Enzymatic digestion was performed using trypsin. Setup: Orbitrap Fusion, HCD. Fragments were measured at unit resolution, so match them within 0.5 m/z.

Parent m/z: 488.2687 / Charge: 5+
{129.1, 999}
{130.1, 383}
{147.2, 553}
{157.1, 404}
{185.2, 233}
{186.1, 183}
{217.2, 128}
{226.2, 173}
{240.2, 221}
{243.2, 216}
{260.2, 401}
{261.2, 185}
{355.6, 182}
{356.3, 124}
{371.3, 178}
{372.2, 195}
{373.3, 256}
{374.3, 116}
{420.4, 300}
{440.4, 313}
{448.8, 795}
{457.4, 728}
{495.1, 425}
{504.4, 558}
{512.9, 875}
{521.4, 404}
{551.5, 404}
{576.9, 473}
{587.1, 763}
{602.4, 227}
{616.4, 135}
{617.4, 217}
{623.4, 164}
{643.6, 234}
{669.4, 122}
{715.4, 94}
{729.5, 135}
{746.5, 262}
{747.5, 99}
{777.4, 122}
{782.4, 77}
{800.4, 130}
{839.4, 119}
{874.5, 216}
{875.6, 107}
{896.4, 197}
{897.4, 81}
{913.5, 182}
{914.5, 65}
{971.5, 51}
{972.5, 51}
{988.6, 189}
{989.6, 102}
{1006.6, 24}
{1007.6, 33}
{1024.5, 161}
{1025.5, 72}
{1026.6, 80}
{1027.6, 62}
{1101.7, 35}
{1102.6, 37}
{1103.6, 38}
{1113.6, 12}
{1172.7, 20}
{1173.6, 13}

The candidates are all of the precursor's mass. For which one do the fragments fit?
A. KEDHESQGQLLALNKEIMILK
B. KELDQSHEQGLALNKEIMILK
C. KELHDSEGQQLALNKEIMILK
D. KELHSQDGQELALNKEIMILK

(C)

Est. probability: 99%
Matched peaks: 129.1 (y1-H2O), 512.9 (b9²⁺), 448.8 (b8²⁺), 587.1 (y10²⁺), 504.4 (y4), 147.2 (y1), 576.9 (b10²⁺ or y15³⁺), 495.1 (y8²⁺), 551.5 (y9²⁺), 260.2 (y2), 420.4 (b7²⁺), 746.5 (y6), 373.3 (y3), 643.6 (y11²⁺), 240.2 (b2-H2O), 617.4 (y5), 874.5 (y7), 243.2 (y2-NH3), 896.4 (b8), 988.6 (y8), 371.3 (b3), 623.4 (b5), 1024.5 (b9), 729.5 (y6-NH3), 800.4 (y14²⁺), 839.4 (b7), 875.6 (y7 M+1), 989.6 (y8 M+1), 747.5 (y6 M+1), 897.4 (b8 M+1), 782.4 (b14²⁺), 1025.5 (b9 M+1), 971.5 (y8-NH3), 1101.7 (y9), 1007.6 (b9-NH3), 1006.6 (b9-H2O), 1172.7 (y10), 1173.6 (y10 M+1)